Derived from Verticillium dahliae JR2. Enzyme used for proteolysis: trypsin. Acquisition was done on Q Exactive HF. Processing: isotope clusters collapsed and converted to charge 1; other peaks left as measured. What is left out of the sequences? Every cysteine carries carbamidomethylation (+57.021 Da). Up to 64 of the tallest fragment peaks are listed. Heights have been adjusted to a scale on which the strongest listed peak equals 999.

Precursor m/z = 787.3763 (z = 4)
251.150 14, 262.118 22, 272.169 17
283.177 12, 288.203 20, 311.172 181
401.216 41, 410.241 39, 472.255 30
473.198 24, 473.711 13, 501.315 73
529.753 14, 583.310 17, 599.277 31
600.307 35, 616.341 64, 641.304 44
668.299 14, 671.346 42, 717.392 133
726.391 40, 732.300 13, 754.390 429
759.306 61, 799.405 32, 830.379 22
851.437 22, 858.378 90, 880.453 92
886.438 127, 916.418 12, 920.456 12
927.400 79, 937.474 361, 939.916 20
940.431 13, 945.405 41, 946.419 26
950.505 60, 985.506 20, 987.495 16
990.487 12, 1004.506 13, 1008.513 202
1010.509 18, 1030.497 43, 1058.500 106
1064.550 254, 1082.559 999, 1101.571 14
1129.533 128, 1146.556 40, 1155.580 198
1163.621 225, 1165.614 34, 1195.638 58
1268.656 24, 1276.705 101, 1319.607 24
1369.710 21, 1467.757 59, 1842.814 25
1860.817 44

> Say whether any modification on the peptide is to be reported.
Yes. To be listed: oxidation to kynurenine on W11.

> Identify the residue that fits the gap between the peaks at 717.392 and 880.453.
Gap: 163.061 | Match: tyrosine (Y) | Residue mass: 163.063

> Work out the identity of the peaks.
ion	m/z
y2+	288.203
y4+	501.315
y5+	616.341
y6+	717.392
y7+	880.453
y8+	937.474
y9+	1008.513
y10+	1155.580
y11+	1268.656
y12+	1369.710
b5+	599.277
b6+	759.306
b7+	858.378
b8+	945.405
b9+	1058.500
b9++	529.753
b10+	1129.533
b11+	1319.607
b17++	939.916
y8-NH3+	920.456
b8-H2O+	927.400
b17-H2O+	1860.817
a7+	830.379
a9+	1030.497

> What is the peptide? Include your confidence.
SREPECVSLAW[Trp->Kynurenin]SADGQTLFAGYTDNVIR 90%